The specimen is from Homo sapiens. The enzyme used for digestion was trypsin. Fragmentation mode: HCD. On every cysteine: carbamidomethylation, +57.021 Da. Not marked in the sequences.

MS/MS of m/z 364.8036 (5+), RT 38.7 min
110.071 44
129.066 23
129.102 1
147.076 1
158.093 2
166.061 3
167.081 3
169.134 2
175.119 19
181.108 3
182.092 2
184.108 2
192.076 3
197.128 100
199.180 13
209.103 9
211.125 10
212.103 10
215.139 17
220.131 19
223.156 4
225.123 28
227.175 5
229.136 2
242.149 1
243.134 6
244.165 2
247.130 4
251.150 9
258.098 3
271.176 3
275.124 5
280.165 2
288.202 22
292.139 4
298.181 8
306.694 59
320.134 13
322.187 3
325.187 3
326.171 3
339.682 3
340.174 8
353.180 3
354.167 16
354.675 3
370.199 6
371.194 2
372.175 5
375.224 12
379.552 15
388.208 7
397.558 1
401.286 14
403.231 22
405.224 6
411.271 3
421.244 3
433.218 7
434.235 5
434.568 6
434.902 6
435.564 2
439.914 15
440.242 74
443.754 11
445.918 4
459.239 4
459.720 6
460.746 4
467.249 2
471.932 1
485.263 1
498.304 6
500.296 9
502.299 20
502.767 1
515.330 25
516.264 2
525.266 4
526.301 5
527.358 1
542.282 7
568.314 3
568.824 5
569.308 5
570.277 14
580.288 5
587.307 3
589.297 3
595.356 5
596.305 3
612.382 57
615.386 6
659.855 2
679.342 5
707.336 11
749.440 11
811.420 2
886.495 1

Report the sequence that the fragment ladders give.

At charge 5+, a precursor m/z of 364.8036 gives a neutral mass of 1818.982 Da.

y series | from C-terminus | start H2O + H+ (19.018):
y1 175.119: +156.101 = R
y2 288.202: +113.083 = L/I
y3 401.286: +113.084 = L/I
y4 515.330: +114.044 = N
y5 612.382: +97.052 = P
y6 749.440: +137.058 = H
y7 886.495: +137.055 = H
From the last y ion to the intact peptide (MH+): 933.49 = a gap (residues unknown)

Here is the b series, read from the N-terminus and starting from a proton (1.007):
b2 243.134: +242.127 = a gap consistent with E + L/I, or K + N
b3 372.175: +129.041 = E
b4 485.263: +113.088 = L/I

Joining the ladders at b 485.263 and y 886.495: 449.24 = a gap (residues unknown)

What the steps support is [gap 242.127]EL[gap 449.24]HHPNLLR; they leave the rest open. L stands for leucine or isoleucine, which have the same mass.

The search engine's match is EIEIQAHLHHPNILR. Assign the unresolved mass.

Gap 242.127 -> EI (242.127)
Gap 449.24 -> QAHL (449.239)
Its calculated mass is 1818.985 Da, and the precursor gives 1818.982.

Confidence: 0.99
Peak annotations: 306.694 y5 2+, 612.382 y5, 110.071 imm. H, 225.123 b2-H2O, 515.330 y4, 288.202 y2, 403.231 y10 3+, 175.119 y1, 215.139 a2, 354.167 b3-H2O, 379.552 y9 3+, 401.286 y3, 199.180 internal IL-CO, 375.224 y6 2+, 443.754 y7 2+, 749.440 y6, 212.103 internal PN, 209.103 internal AH, 251.150 internal HL, 500.296 y8 2+, 298.181 y5-NH3 2+, 388.208 internal HLH, 243.134 b2, 498.304 y4-NH3, 568.824 y9 2+, 372.175 b3, 595.356 y5-NH3, 275.124 internal HH, 227.175 internal IL, 445.918 y11 3+, 459.239 b8-NH3 2+, 525.266 internal HLHH, 223.156 internal HL-CO, 247.130 internal HH-CO, 322.187 internal AHL, 325.187 internal PNI, 271.176 y2-NH3, 181.108 internal AH-CO, 353.180 internal EIQ-H2O, 184.108 internal PN-CO, 467.249 b4-H2O, 371.194 internal EIQ, 659.855 y11-NH3 2+, 158.093 y1-NH3, 886.495 y7, 242.149 internal IQ, 485.263 b4